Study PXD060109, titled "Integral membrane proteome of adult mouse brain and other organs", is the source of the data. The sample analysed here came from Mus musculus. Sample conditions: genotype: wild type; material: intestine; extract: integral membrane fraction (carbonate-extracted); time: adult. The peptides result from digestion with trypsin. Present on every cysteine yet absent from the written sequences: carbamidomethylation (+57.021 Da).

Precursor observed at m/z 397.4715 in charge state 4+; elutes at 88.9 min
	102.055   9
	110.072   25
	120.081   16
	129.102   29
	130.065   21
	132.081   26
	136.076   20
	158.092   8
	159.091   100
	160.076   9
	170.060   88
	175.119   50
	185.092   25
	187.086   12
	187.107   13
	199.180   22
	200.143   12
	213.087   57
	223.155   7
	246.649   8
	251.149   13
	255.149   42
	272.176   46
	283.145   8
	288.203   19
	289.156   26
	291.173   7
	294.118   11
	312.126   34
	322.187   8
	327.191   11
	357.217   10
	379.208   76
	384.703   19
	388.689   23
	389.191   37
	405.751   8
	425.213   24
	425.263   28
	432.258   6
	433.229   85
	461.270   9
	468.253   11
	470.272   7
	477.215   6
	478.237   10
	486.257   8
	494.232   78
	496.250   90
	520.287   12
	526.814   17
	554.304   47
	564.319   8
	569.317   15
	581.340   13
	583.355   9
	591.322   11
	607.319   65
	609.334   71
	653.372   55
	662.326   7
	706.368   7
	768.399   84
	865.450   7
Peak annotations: 175.119 [y(1)], 288.203 [y(2)], 425.263 [y(3)], 554.304 [y(4)], 653.372 [y(5)], 327.191 [y(5)++], 768.399 [y(6)], 384.703 [y(6)++], 865.450 [y(7)], 433.229 [y(7)++], 289.156 [y(7)+++], 312.126 [b(3)], 425.213 [b(4)], 496.250 [b(5)], 609.334 [b(6)], 158.092 [y(1)-NH3], 294.118 [b(3)-H2O], 478.237 [b(5)-H2O], 591.322 [b(6)-H2O], 468.253 [a(5)], 581.340 [a(6)], 185.092 [int. PD-CO], 213.087 [int. PD], 223.155 [int. HI-CO], 251.149 [int. HI], 322.187 [int. HIA], 102.055 [Imm-E], 110.072 [Imm-H]
Likeliest peptide: SSHIALIPDVEHIR, probability 99%
Modifications: none; Elemental formula: C70H115N21O21; Calculated mass: 1585.8576 Da; Precursor error: -0.5 ppm; Matched intensity: 49%; Cleavages seen: 11 of 13; Source protein: Calcineurin B homologous protein 2 (Chp2, Q9D869); Position in protein: 5-18; Organism: Mus musculus; Precursor neutral mass: 1585.857 Da